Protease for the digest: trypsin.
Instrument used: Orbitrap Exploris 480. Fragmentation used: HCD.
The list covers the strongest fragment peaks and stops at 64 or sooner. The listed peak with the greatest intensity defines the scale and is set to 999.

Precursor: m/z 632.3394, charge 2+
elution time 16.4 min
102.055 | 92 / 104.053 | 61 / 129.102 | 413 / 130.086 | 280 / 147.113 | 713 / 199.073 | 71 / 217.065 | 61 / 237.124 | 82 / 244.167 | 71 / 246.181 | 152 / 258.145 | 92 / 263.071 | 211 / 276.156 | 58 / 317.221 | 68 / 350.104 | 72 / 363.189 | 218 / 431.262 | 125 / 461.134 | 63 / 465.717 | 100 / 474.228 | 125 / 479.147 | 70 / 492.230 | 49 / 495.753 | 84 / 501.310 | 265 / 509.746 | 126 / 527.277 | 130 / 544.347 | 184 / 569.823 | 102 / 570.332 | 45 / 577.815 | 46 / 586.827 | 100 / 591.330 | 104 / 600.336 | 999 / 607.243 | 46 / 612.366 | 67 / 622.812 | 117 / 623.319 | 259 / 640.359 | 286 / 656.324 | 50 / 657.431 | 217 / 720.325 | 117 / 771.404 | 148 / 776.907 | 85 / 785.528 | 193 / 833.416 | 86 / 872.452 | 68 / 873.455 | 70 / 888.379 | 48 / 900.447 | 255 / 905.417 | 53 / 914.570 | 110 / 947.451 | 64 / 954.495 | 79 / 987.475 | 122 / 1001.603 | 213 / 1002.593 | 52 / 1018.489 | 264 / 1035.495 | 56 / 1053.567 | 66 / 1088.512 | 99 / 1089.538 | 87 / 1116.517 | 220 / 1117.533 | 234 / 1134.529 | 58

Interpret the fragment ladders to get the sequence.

The precursor at m/z 632.3394, charge 2+, has a neutral mass of 1262.664 Da.

Start at 19.018 (water plus a proton) and follow the y series from the C-terminus:
y1 147.113: +128.095 = K
y2 246.181: +99.068 = V
y3 317.221: +71.040 = A
y4 431.262: +114.041 = N
y5 544.347: +113.085 = L/I
y6 657.431: +113.084 = L/I
y7 785.528: +128.097 = K
y8 914.570: +129.042 = E
y9 1001.603: +87.033 = S
From the last y ion up to MH+: 262.07 = perhaps D + M(+15.99), or M + M (order unknown)

b ladder (N-terminus first), start = proton (1.007):
b2 263.071: +262.064 = perhaps D + M(+15.99), or M + M (order unknown)
b3 350.104: +87.033 = S
b4 479.147: +129.043 = E
b5 607.243: +128.096 = K
b6 720.325: +113.082 = L/I
b7 833.416: +113.091 = L/I
b8 947.451: +114.035 = N
b9 1018.489: +71.038 = A
Last b -> MH+ - H2O (whole peptide): 227.17 = perhaps K + V (order unknown)

From these steps alone: [gap 262.064]SEKLLNAVK. Leu and Ile weigh the same, so both are written L.

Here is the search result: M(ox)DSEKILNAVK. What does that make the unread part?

262.064: M(ox)D, 262.062 by calculation
Whole peptide: calculated 1262.654 Da, measured 1262.664.

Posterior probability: 0.99
Assigned peaks: 102.06 is immonium E | 104.05 is immonium M | 129.10 is y1-H2O | 130.09 is y1-NH3 | 147.11 is y1 | 199.07 is b2-CH4SO | 246.18 is y2 | 258.15 is internal EK | 263.07 is b2 | 317.22 is y3 | 350.10 is b3 | 431.26 is y4 | 461.13 is b4-H2O | 465.72 is b8-NH3(2+) | 474.23 is b8(2+) | 479.15 is b4 | 501.31 is y9(2+) | 509.75 is b9(2+) | 544.35 is y5 | 600.34 is parent-CH4SO(2+) | 607.24 is b5 | 656.32 is b6-CH4SO | 657.43 is y6 | 720.33 is b6 | 785.53 is y7 | 833.42 is b7 | 914.57 is y8 | 947.45 is b8 | 954.50 is b9-CH4SO | 1001.60 is y9 | 1018.49 is b9 | 1053.57 is b10-CH4SO